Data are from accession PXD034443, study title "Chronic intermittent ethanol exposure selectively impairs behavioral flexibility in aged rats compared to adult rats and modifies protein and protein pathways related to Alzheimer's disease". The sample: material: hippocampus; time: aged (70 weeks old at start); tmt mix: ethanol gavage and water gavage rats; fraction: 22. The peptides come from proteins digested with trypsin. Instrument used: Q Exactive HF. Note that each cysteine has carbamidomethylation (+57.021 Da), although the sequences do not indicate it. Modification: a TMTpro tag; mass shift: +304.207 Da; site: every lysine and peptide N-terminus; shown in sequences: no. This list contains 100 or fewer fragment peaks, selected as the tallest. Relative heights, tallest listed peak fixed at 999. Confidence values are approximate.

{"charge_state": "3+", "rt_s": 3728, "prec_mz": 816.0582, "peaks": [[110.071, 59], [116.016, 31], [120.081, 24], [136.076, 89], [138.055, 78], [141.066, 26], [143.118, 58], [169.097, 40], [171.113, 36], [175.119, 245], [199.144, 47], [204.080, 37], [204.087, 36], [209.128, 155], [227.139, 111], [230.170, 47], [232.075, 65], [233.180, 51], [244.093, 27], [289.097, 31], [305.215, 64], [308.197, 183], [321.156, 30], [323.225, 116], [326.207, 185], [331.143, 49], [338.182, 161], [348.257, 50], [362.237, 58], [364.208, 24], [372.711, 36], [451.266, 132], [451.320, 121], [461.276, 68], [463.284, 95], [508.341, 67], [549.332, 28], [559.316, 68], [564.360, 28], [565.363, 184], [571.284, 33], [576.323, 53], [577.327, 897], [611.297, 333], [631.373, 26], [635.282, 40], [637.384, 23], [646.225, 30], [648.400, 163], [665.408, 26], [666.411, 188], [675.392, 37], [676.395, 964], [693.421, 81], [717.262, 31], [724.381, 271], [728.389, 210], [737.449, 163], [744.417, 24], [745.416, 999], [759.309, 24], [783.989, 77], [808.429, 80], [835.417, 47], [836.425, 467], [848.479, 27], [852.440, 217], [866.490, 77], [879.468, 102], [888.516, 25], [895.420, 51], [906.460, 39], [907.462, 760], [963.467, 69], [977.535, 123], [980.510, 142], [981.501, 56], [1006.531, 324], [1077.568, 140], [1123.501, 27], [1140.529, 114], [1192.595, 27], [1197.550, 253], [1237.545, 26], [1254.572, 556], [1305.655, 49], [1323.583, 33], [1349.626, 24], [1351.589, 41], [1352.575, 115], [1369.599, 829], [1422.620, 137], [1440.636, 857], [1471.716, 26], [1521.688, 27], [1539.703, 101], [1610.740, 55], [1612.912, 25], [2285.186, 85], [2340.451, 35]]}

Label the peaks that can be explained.
676.40: b4 | 577.33: b3 | 1440.64: y12 | 1369.60: y11 | 907.46: b6 | 1254.57: y10 | 836.43: b5 | 611.30: y4 | 1006.53: b7 | 724.38: y5 | 1197.55: y9 | 175.12: y1 | 852.44: y6 | 648.40: a4 | 338.18: y2 | 1077.57: b8 | 451.27: y3 | 1352.58: y11-NH3 | 1140.53: y8 | 879.47: a6 | 1539.70: y13 | 463.28: b2 | 136.08: imm Y | 808.43: a5 | 963.47: y7-NH3 | 559.32: b3-H2O | 232.08: internal CA | 305.22: tag ion | 143.12: internal AV-CO | 362.24: b1 | 1610.74: y14 | 331.14: internal VCA | 835.42: y6-NH3 | 204.08: internal CA-CO | 171.11: internal AV | 289.10: internal CQ | 321.16: y2-NH3 | 549.33: a3 | 1192.60: b9 | 244.09: internal AN[Deamidated]G | 1123.50: y8-NH3 | 1237.55: y10-NH3

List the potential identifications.
#1 GTNVCAVAN[Deamidated]GGCQQLCLYR [almost certain]

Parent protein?
Prolow-density lipoprotein receptor-related protein 1 (Lrp1, G3V928), residues 2156 to 2174.

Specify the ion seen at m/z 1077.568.
m/z 1077.568 is b8: the first 8 residues (GTNVCAVA), charge 1+.